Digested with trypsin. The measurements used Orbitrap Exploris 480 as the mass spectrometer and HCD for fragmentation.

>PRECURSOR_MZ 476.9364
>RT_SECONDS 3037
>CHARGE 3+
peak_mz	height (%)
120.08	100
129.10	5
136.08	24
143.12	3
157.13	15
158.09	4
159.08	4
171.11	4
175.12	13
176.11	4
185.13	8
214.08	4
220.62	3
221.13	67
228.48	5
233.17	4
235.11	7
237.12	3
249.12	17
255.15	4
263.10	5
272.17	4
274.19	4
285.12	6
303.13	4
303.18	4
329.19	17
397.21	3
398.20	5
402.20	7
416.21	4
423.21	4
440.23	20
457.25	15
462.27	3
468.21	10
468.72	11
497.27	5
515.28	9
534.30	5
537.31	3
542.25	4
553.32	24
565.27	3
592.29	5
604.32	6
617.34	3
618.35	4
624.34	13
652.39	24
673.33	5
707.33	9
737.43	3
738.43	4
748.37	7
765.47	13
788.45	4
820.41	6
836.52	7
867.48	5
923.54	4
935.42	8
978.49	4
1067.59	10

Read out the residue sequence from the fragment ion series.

The precursor ion (m/z 476.9364, charge 3+) has a neutral mass of 1427.787 Da.

y series, read from the C-terminus, starting from water plus a proton (19.018):
y1 175.12: +156.10 = R
y2 303.18: +128.06 = Q
y3 440.23: +137.05 = H
y4 553.32: +113.09 = L/I
y5 652.39: +99.07 = V
y6 765.47: +113.08 = L/I
y7 836.52: +71.05 = A
y8 923.54: +87.02 = S
y10 1067.59: +144.05 = a gap that could be G + S
Mass difference, last y ion to MH+: 361.20 = an unassigned stretch

Partial sequence: <361.20><144.05>SALVLHQR. Leu and Ile weigh the same, so both are written L.

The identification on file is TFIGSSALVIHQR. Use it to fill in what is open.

TFI weighs 361.200, for the gap of 361.20.
GS weighs 144.053, for the gap of 144.05.
Total: 1427.788 Da calculated, 1427.787 Da from the precursor.

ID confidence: 0.99
Peak identities: 175.12 y1 | 303.18 y2 | 440.23 y3 | 220.62 y3++ | 553.32 y4 | 652.39 y5 | 765.47 y6 | 836.52 y7 | 923.54 y8 | 462.27 y8++ | 1067.59 y10 | 534.30 y10++ | 249.12 b2 | 158.09 y1-NH3 | 423.21 y3-NH3 | 221.13 a2 | 143.12 int(IG-CO) | 157.13 int(AL-CO) | 159.08 int(SA) | 171.11 int(IG) | 185.13 int(AL) | 303.13 int(GSSA) | 120.08 imm. F
Likely also present: RKGTDDFDFAGSFQGPR (4+, m/z 475.98): 329.19 y3 | 457.25 y4 | 604.32 y5 | 673.33 b6 | 748.37 y7 | 935.42 b8